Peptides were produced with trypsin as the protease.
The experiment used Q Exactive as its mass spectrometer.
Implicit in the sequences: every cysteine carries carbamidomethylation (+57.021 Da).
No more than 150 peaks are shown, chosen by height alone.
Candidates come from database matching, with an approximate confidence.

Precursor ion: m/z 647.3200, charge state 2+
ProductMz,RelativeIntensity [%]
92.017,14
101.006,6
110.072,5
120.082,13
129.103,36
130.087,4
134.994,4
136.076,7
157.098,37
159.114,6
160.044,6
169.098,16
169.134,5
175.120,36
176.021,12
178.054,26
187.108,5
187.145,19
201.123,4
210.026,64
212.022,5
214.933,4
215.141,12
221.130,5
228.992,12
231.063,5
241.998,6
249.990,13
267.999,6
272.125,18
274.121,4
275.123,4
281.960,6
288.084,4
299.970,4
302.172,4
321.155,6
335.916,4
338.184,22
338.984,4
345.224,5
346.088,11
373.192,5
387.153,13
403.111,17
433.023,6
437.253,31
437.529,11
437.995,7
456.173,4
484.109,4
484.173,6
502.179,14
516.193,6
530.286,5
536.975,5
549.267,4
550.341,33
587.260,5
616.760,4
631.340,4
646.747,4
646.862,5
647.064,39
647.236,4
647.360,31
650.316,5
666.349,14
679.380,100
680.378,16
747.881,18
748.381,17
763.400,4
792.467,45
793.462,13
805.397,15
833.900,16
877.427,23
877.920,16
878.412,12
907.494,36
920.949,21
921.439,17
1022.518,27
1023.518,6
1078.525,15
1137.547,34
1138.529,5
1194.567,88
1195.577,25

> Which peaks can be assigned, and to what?
175.120 -> y1, 338.184 -> y2, 437.253 -> y3, 550.341 -> y4, 679.380 -> y5, 792.467 -> y6, 907.494 -> y7, 1022.518 -> y8, 1137.547 -> y9, 1194.567 -> y10, 157.098 -> b2, 272.125 -> b3, 387.153 -> b4, 502.179 -> b5, 321.155 -> y2-17, 484.173 -> b5-18, 129.103 -> a2, 231.063 -> internal-DD, 288.084 -> internal-GDD, 346.088 -> internal-DDD, 403.111 -> internal-GDDD, 136.076 -> immonium Y, 680.378 -> y5 iso1, 1023.518 -> y8 iso1, 1195.577 -> y10 iso1

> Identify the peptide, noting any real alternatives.
VGDDDIEIVYR
Match probability: 99%

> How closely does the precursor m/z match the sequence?
Since the calculated m/z is 647.3197, the error works out to +0.5 ppm.

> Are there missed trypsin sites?
Missed cleavages: none.